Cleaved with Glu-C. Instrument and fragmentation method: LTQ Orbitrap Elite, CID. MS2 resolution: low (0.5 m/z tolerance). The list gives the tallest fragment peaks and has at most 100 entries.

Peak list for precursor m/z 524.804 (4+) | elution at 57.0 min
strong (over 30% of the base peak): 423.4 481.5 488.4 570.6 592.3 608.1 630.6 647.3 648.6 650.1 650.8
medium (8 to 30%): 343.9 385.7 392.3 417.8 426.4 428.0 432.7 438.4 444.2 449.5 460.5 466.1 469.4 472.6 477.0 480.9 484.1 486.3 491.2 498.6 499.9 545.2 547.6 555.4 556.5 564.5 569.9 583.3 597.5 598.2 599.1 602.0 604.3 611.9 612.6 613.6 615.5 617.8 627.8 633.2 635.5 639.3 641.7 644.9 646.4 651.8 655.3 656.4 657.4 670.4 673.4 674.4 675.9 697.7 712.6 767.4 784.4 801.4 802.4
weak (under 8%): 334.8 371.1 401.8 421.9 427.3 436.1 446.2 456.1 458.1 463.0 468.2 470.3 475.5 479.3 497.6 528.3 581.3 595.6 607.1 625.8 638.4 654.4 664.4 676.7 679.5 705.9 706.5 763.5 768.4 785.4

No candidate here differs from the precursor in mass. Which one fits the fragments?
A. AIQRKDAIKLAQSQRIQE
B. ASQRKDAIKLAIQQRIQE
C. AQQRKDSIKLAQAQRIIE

The answer is ASQRKDAIKLAIQQRIQE, option B. b and y ions matched in the spectrum: 16 for A, 24 for B and 9 for C.

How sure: very high, 99%
Fragment annotation: 545.2 -> y(4), 673.4 -> y(5) +Q, 801.4 -> y(6) +Q, 705.9 -> y(12)++, 763.5 -> y(13)++ +D, 499.9 -> b(9)++, 556.5 -> b(10)++ +L, 592.3 -> b(11)++ +A, 648.6 -> b(12)++ +I, 712.6 -> b(13)++ +Q, 674.4 -> y(5) isotope